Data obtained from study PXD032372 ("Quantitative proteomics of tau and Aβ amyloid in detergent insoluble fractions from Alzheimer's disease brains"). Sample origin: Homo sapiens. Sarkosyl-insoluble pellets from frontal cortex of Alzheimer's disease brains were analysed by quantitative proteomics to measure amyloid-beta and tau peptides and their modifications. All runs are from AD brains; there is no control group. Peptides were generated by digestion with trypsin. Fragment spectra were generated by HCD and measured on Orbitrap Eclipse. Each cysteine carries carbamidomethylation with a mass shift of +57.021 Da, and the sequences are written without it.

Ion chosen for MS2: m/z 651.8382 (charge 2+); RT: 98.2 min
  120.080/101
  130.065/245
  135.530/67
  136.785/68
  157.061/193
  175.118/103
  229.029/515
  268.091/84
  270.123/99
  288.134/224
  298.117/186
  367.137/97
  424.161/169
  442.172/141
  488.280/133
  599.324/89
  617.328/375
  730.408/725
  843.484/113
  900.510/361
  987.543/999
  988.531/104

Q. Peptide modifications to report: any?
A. No modifications to list.

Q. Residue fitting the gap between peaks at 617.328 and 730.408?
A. That is a gap of 113.080, so it matches leucine or isoleucine (L/I) (residue mass 113.084).

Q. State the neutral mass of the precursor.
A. A neutral mass of 1301.662 Da follows from (m/z − 1.00728) × 2.

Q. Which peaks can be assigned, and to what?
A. 175.118 -> y1, 288.134 -> a2, 298.117 -> b2-H2O, 442.172 -> b4-H2O, 488.280 -> y4, 617.328 -> y5, 730.408 -> y6, 843.484 -> y7, 900.510 -> y8, 987.543 -> y9

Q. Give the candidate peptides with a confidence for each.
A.
1) EWSGLLEELAR (confidence 0.99)

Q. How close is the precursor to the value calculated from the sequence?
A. A theoretical m/z of 651.8381 puts the error at +0.2 ppm.

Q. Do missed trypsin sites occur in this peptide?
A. No site was missed.